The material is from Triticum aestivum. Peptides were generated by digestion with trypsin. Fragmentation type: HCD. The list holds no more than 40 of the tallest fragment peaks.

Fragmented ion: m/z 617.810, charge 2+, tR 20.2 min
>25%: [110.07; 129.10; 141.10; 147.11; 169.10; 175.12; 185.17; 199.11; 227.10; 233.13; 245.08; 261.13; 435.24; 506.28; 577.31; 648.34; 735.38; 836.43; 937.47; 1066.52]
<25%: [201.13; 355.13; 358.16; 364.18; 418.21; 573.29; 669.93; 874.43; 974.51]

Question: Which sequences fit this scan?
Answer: APETTSAAAPYR - 0.99

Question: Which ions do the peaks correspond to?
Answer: y1 at 175.12; y3 at 435.24; y4 at 506.28; y5 at 577.31; y6 at 648.34; y7 at 735.38; y8 at 836.43; y9 at 937.47; y10 at 1066.52; b2 at 169.10; y3-NH3 at 418.21; y11-H2O^2 at 573.29; a2 at 141.10; internal PE-CO at 199.11; internal PE at 227.10

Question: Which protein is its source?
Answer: 40S ribosomal protein S17 (LOC123181103, A0A3B5ZSU0), residues 120 to 131.

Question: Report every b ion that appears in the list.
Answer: b2.

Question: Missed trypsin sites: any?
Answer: No missed cleavages.

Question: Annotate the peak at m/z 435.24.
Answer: Ion: y3. m/z: 435.24. Corresponds to the last 3 residues (PYR), charge 1+.